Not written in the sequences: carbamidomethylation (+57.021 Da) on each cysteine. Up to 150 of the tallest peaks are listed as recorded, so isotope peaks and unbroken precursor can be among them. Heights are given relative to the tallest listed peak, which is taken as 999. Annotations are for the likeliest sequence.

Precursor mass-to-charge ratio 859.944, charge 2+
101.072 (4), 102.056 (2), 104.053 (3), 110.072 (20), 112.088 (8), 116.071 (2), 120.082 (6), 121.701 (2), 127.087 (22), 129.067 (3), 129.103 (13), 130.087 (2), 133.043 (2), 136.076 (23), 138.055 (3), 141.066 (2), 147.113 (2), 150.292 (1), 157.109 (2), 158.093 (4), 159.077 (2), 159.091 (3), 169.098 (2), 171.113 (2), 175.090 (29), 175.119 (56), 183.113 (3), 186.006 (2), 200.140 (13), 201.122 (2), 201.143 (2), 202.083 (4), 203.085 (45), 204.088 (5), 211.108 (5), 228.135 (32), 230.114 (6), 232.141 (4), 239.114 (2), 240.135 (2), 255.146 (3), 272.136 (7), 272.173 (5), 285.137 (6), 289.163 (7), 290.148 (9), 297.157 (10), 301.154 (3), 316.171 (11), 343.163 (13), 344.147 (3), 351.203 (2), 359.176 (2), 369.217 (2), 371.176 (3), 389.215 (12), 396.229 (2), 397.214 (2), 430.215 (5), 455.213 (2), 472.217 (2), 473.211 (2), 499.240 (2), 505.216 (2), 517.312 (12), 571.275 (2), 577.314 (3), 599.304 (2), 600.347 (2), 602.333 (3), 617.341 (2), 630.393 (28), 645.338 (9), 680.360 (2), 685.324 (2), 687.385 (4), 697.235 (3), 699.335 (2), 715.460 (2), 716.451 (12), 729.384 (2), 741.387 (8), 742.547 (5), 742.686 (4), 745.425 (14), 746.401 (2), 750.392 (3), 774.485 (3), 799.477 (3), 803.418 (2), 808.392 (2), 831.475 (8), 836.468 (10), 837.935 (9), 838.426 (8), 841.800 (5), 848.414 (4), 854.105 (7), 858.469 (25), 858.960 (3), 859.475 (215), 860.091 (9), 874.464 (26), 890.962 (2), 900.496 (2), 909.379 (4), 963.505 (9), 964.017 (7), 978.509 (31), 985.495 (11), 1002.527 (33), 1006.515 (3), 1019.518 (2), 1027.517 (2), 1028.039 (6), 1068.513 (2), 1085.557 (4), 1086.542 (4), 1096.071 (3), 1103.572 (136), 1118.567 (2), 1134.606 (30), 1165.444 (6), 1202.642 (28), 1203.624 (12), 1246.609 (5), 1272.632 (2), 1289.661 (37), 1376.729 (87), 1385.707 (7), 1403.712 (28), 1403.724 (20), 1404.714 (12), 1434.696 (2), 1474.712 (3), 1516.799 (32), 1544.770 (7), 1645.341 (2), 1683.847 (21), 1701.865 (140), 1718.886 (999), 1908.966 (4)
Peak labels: 175.119 = y1; 290.148 = y2; 389.215 = y3; 517.312 = y4; 630.393 = y5; 745.425 = y6; 874.464 = y7; 1002.527 = y8; 1103.572 = y9; 1202.642 = y10; 1289.661 = y11; 645.338 = y11²⁺; 1403.712 = y12; 1516.799 = y13; 203.085 = b2; 316.171 = b3; 430.215 = b4; 1544.770 = b14; 157.109 = y1-H2O; 158.093 = y1-NH3; 272.136 = y2-H2O; 985.495 = y8-NH3; 1085.557 = y9-H2O; 1086.542 = y9-NH3; 1272.632 = y11-NH3; 1385.707 = y12-H2O; 750.392 = y13-NH3²⁺; 499.240 = b5-H2O; 175.090 = a2; 1718.886 = prec; 301.154 = int NSV; 359.176 = int MLN; 101.072 = imm. Q; 102.056 = imm. E; 104.053 = imm. M; 112.088 = imm. R-NH3; 204.088 = b2 isotope; 1404.714 = y12 isotope
Peptide matches: {"AMLNSVTQEDLKVDR": "firm"}
Mods: none
Formula: C71H123N21O26S
Backbone bonds with an ion: 13 of 14
Residues whose order the peaks leave open: A1-M2

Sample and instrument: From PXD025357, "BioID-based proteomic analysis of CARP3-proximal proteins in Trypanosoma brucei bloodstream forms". The sample analysed here came from Trypanosoma brucei. The protease here was trypsin. Instrument of acquisition: Q Exactive. Note that fragments of known charge are reported as if singly charged.